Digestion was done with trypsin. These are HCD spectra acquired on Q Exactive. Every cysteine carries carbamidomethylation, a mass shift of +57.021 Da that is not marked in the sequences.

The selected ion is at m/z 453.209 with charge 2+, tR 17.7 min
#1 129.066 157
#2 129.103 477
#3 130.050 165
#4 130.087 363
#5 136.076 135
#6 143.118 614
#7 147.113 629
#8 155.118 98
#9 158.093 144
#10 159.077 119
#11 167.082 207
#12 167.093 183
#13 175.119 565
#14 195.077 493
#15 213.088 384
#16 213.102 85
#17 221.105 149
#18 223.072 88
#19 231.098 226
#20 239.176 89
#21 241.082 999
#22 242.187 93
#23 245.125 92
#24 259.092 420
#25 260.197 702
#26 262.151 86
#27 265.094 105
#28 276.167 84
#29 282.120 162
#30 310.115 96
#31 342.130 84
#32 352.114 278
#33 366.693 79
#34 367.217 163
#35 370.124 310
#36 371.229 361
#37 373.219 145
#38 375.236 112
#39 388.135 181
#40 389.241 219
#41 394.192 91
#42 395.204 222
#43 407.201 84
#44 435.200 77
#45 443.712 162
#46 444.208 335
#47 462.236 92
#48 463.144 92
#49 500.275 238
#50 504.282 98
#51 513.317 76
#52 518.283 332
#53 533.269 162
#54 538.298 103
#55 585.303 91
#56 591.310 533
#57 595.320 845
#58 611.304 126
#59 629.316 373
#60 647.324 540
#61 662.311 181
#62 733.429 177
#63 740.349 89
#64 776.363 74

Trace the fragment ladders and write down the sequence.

The neutral mass calculated from the precursor m/z 453.209 and charge 2+ is 904.403 Da.

y series | from C-terminus | start H2O + H+ (19.018):
y1 147.113: +128.095 = K
y2 260.197: +113.084 = L/I
y3 389.241: +129.044 = E
y4 518.283: +129.042 = E
y5 647.324: +129.041 = E
y6 776.363: +129.039 = E
The gap from the last y ion to the whole peptide (MH+) is 129.05, which corresponds to E

In the b series, reading runs from the N-terminus and begins at a proton (1.007):
b2 259.092: +258.085 = possibly E + E
b3 388.135: +129.043 = E

matched_peptide = EEEEELK; calculated_mass = 904.403 Da. The mass differences alone cannot distinguish L from I.

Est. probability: 99%
Fragment matches: y(1) +K = 147.11, y(2) +L = 260.20, y(3) +E = 389.24, y(4) +E = 518.28, y(5) +E = 647.32, y(6) +E = 776.36, b(2) +EE = 259.09, b(3) +E = 388.14, y(1)-H2O = 129.10, y(1)-NH3 = 130.09, y(2)-H2O = 242.19, y(3)-H2O = 371.23, y(4)-H2O = 500.28, y(5)-H2O = 629.32, b(2)-H2O = 241.08, b(3)-H2O = 370.12, a(2) = 231.10, parent-H2O 2+ = 444.21